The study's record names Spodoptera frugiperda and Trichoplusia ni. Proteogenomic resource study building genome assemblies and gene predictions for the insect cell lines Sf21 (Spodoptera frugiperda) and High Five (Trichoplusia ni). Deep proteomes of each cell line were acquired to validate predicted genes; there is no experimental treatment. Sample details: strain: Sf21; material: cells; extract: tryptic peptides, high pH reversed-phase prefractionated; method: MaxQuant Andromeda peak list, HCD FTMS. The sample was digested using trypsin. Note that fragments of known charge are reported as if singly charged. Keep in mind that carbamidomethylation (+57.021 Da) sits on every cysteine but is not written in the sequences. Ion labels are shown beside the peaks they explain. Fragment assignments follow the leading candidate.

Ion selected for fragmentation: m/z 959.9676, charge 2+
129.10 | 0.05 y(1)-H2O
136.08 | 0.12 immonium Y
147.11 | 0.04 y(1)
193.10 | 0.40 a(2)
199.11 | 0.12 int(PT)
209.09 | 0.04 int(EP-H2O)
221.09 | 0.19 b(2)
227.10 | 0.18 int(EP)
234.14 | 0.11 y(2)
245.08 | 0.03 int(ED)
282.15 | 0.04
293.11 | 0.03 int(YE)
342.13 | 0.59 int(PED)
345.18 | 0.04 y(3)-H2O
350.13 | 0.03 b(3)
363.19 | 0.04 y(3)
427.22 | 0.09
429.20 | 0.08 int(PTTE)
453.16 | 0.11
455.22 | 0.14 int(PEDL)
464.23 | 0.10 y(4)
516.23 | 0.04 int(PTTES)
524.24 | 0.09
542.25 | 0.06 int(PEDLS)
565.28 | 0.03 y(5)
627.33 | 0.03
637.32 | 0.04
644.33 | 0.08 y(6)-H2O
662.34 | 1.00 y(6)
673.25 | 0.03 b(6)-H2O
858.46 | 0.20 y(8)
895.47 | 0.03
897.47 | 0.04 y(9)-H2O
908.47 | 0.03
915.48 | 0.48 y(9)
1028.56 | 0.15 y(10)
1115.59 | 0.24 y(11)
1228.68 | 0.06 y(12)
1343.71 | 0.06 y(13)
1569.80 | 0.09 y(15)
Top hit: GYEPEDLSLGPVPTTESK
Estimated probability: 99%
PTMs: none
Chemical formula: C84H131N19O32
Calculated monoisotopic mass: 1917.9208 Da
Bonds covered: 14 of 17
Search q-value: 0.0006
Observed mass: 1917.921 Da